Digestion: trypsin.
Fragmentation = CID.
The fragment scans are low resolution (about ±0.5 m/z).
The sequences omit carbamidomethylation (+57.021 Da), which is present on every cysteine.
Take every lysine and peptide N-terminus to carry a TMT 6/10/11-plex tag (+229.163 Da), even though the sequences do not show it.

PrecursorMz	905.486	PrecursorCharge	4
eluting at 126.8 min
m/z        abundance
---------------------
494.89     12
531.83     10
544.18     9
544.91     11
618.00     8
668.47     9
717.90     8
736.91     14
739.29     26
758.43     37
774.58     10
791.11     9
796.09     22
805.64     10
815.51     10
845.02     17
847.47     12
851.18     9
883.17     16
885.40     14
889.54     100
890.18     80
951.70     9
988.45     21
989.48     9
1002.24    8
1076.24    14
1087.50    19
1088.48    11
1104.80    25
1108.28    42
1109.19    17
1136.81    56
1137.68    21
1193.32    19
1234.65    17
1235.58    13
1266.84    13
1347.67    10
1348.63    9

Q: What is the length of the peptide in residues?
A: 27 residues.

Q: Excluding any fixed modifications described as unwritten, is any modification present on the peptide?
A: Yes, modified as follows: oxidation on M20.

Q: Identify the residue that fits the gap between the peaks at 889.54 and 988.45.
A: Difference 98.91, in line with valine (V) (residue mass 99.07).

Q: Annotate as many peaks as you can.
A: {"y(5)++": 531.83, "y(7)": 1234.65, "y(10)++": 791.11, "y(11)++": 847.47, "y(12)++": 883.17, "y(13)++": 951.70, "y(14)++": 1002.24, "y(14)+++": 668.47, "y(16)++": 1108.28, "y(16)+++": 739.29, "y(17)++": 1136.81, "y(17)+++": 758.43, "y(19)++": 1266.84, "y(19)+++": 845.02, "b(6)": 889.54, "b(7)": 988.45, "b(7)++": 494.89, "b(8)": 1087.50, "b(10)": 1347.67, "y(9)-H2O++": 717.90, "y(7)++ or b(9)++": 618.00, "y(18)++ or b(20)++": 1193.32, "b(7) M+1": 989.48, "b(8) M+1": 1088.48, "y(7) M+1": 1235.58, "b(10) M+1": 1348.63}

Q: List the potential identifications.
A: CLAAEDVVFIGPDTHAIQAM[+15.9949]GDKIESK (confident)

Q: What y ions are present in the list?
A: y5, y7, y10, y11, y12, y13, y14, y16, y17 and y19.

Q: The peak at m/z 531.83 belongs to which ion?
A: The peak at m/z 531.83 is assigned to y(5)++, which represents the last 5 residues (KIESK), charge 2+.

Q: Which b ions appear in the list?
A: b6, b7, b8 and b10.